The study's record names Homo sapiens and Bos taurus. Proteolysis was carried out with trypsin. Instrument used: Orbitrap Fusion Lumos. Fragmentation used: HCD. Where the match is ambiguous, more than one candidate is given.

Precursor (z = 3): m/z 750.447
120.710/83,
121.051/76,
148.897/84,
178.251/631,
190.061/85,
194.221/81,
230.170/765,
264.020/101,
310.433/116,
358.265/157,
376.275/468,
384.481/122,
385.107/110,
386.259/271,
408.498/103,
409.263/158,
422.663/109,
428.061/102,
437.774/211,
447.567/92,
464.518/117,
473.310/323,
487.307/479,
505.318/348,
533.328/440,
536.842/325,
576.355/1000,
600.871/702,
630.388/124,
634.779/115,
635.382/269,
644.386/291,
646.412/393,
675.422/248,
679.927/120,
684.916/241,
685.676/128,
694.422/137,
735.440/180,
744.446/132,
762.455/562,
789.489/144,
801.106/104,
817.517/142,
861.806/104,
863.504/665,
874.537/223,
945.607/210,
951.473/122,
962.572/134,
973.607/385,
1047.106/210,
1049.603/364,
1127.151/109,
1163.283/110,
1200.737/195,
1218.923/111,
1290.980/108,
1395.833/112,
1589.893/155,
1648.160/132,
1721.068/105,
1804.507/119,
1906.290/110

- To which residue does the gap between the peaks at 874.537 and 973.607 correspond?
  The residue matching the gap of 99.070 is valine (V), residue mass 99.068.

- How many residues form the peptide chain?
  Number of residues: 15.

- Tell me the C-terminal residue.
  That is lysine (K).

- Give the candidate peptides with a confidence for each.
  [TMT6plex]-TK[TMT6plex]EGVVQSVTSVAEK[TMT6plex] (0.99)

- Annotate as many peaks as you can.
  376.28: y1; 505.32: y2; 576.36: y3; 675.42: y4; 762.46: y5; 863.50: y6; 962.57: y7; 1049.60: y8; 817.52: b3; 409.26: b3²⁺; 874.54: b4; 437.77: b4²⁺; 973.61: b5; 487.31: b5²⁺; 536.84: b6²⁺; 1200.74: b7; 600.87: b7²⁺; 644.39: b8²⁺; 744.45: b10²⁺; 358.27: y1-H2O; 635.38: b8-H2O²⁺; 684.92: b9-H2O²⁺; 735.44: b10-H2O²⁺; 945.61: a5; 230.17: tag ion

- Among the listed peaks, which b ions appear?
  b3, b4, b5, b6, b7, b8 and b10.

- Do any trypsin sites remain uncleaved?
  Total missed: 1 (after K2).